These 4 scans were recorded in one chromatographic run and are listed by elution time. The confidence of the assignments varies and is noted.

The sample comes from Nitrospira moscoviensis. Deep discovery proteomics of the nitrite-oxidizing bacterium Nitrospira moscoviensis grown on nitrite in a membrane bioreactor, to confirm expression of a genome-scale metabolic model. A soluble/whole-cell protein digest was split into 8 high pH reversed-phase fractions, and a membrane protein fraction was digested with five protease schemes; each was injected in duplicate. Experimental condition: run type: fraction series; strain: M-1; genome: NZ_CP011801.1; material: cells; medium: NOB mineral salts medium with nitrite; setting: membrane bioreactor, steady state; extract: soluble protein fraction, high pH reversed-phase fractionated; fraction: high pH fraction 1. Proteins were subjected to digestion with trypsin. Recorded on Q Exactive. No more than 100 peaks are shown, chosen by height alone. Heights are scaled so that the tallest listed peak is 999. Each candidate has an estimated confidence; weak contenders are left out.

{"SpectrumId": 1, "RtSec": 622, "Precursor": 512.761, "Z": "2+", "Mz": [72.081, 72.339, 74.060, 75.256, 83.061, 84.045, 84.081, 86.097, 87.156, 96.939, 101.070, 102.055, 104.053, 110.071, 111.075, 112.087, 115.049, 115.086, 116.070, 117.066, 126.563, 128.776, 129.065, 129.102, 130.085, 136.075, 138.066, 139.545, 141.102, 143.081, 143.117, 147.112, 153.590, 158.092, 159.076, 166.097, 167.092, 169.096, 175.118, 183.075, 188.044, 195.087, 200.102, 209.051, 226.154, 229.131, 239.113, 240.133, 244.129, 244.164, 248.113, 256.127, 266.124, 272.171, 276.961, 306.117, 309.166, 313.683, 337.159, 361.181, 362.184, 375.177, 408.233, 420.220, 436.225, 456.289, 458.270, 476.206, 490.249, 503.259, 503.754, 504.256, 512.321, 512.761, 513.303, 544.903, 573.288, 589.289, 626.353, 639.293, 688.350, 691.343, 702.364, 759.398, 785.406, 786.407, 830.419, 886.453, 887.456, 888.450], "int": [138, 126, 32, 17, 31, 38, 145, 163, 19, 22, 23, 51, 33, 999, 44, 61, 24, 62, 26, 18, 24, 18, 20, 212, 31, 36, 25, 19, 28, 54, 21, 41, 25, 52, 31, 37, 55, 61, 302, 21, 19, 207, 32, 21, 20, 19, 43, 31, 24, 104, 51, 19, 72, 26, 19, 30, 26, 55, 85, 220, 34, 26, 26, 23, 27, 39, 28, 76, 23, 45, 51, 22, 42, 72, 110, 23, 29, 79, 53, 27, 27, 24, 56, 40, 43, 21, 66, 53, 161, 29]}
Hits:
  HGAAVLN(deam)GER	firm, 99%
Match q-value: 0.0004
Measured neutral mass: 1023.507 Da
Peak identities:
175.118 → y1
361.181 → y3
476.206 → y4
589.289 → y5
688.350 → y6
759.398 → y7
830.419 → y8
887.456 → y9
195.087 → b2
266.124 → b3
337.159 → b4
436.225 → b5
158.092 → y1-NH3
248.113 → b3-H2O
167.092 → a2
309.166 → a4
408.233 → a5
503.754 → parent-H2O^2
512.761 → parent^2
101.070 → internal GA-CO
115.086 → internal AA-CO
129.065 → internal GA
143.081 → internal AA
200.102 → internal GAA
72.081 → Imm-V
84.045 → Imm-E-H2O
86.097 → Imm-L/I
102.055 → Imm-E
110.071 → Imm-H
112.087 → Imm-R-NH3
111.075 → Imm-H isotope
362.184 → y3 isotope
504.256 → parent-H2O^2 isotope

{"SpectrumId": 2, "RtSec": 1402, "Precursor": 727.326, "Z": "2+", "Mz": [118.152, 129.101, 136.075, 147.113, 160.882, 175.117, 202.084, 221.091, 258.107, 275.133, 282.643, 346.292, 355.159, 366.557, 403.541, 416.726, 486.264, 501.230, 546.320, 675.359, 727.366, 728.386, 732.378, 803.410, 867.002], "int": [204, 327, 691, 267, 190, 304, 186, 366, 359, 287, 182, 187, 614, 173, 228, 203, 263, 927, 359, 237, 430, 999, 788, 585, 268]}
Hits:
  YGSNDNAGQ(deam)GLGTAK	good, 90%
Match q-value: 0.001
Measured neutral mass: 1452.637 Da
Peak identities:
147.113 → y1
546.320 → y6
675.359 → y7
732.378 → y8
803.410 → y9
221.091 → b2
129.101 → y1-H2O
258.107 → internal AGQ(deam)
136.075 → Imm-Y

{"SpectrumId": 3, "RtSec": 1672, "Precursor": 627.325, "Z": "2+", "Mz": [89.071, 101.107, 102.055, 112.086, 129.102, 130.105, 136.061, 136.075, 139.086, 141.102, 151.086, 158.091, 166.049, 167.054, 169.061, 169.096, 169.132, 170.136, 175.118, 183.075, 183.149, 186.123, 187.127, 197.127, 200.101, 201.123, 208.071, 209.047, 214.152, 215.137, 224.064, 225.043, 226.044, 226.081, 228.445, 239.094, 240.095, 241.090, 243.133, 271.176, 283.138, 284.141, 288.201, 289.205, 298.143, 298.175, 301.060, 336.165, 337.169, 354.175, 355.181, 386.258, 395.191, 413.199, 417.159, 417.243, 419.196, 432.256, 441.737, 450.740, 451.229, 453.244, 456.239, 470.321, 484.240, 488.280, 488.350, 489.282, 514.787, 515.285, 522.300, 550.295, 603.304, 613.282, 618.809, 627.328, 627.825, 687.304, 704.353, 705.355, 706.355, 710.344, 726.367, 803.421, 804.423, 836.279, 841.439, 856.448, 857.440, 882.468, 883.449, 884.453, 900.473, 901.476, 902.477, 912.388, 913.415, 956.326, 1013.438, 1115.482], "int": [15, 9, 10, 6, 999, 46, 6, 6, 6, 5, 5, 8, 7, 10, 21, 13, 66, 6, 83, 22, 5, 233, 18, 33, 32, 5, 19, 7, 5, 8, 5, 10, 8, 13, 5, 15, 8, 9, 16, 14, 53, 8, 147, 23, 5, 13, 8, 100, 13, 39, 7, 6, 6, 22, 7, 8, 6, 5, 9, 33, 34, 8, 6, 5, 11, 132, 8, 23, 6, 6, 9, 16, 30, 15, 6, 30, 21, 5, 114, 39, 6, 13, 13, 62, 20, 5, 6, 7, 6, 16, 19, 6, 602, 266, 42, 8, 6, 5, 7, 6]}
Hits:
  AN(-nh3)GKPVTDAEIR	fair, 75%
  something unlisted	speculative, 25%
Measured neutral mass: 1252.635 Da
Peak identities:
175.118 → y1
288.201 → y2
417.243 → y3
488.280 → y4
603.304 → y5
704.353 → y6
803.421 → y7
900.473 → y8
450.740 → y8^2
514.787 → y9^2
169.061 → b2
226.081 → b3
354.175 → b4
451.229 → b5
550.295 → b6
158.091 → y1-NH3
271.176 → y2-NH3
882.468 → y8-H2O
883.449 → y8-NH3
441.737 → y8-H2O^2
208.071 → b3-H2O
336.165 → b4-H2O
522.300 → a6
618.809 → parent-NH3^2
627.328 → parent^2
169.132 → internal PV-CO
186.123 → internal GK
197.127 → internal PV
201.123 → internal VT
215.137 → internal EI-CO
243.133 → internal EI
283.138 → internal N(-nh3)GK
298.175 → internal PVT
413.199 → internal PVTD
417.159 → internal TDAE
484.240 → internal PVTDA
613.282 → internal PVTDAE
101.107 → Imm-K
102.055 → Imm-E
112.086 → Imm-R-NH3
170.136 → internal PV-CO isotope
187.127 → internal GK isotope
284.141 → internal N(-nh3)GK isotope
289.205 → y2 isotope
337.169 → b4-H2O isotope
355.181 → b4 isotope
489.282 → y4 isotope
515.285 → y9^2 isotope
627.825 → parent^2 isotope
705.355 → y6 isotope
706.355 → y6 2nd isotope
804.423 → y7 isotope
884.453 → y8-NH3 isotope
901.476 → y8 isotope
902.477 → y8 2nd isotope

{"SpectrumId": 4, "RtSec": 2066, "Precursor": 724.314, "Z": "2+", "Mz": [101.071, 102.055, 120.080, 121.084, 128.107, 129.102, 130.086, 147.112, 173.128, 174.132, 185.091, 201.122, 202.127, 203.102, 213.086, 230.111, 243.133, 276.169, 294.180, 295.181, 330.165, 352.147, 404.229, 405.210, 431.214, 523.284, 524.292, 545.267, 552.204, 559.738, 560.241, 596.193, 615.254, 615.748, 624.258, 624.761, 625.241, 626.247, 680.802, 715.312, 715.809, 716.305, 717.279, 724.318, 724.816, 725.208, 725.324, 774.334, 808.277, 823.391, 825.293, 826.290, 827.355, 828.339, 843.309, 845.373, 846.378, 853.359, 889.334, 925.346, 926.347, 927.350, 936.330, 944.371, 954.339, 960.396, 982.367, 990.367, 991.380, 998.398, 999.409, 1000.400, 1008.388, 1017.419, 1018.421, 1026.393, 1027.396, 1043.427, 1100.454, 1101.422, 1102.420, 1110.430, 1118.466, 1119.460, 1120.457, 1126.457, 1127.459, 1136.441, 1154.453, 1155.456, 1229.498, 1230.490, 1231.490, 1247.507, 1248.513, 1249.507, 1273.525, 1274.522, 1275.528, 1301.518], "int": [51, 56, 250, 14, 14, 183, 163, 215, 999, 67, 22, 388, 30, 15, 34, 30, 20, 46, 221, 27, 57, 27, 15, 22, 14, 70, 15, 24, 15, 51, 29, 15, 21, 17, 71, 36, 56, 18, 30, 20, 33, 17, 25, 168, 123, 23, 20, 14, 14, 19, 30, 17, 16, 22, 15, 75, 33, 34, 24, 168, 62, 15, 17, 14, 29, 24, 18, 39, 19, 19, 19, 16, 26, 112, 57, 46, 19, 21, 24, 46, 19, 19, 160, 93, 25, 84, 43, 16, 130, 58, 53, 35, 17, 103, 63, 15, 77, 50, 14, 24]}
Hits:
  SLETGDANDTQFK + a sodium ion in place of a proton (+21.982 Da) (site open)	good, 90%
Measured neutral mass: 1446.613 Da
Peak identities:
147.112 → y1
294.180 → y2
523.284 → y4
774.334 → y6
845.373 → y7
960.396 → y8
1017.419 → y9
1118.466 → y10
559.738 → y10^2
1247.507 → y11
624.258 → y11^2
680.802 → y12^2
201.122 → b2
330.165 → b3
431.214 → b4
925.346 → b9
1026.393 → b10
1154.453 → b11
1301.518 → b12
129.102 → y1-H2O
130.086 → y1-NH3
276.169 → y2-H2O
404.229 → y3-H2O
405.210 → y3-NH3
827.355 → y7-H2O
828.339 → y7-NH3
1000.400 → y9-NH3
1100.454 → y10-H2O
1229.498 → y11-H2O
615.254 → y11-H2O^2
615.748 → y11-NH3^2
1008.388 → b10-H2O
1136.441 → b11-H2O
173.128 → a2
998.398 → a10
1126.457 → a11
1273.525 → a12
715.312 → parent-H2O^2
715.809 → parent-NH3^2
724.318 → parent^2
230.111 → internal TQ
243.133 → internal LE
101.071 → Imm-Q
102.055 → Imm-E
120.080 → Imm-F
121.084 → Imm-F isotope
174.132 → a2 isotope
202.127 → b2 isotope
295.181 → y2 isotope
524.292 → y4 isotope
560.241 → y10^2 isotope
624.761 → y11^2 isotope
716.305 → parent-NH3^2 isotope
724.816 → parent^2 isotope
725.324 → parent^2 2nd isotope
846.378 → y7 isotope
926.347 → b9 isotope
927.350 → b9 2nd isotope
999.409 → a10 isotope
1018.421 → y9 isotope
1027.396 → b10 isotope
1127.459 → a11 isotope
1155.456 → b11 isotope
1248.513 → y11 isotope
1249.507 → y11 2nd isotope
1274.522 → a12 isotope
1275.528 → a12 2nd isotope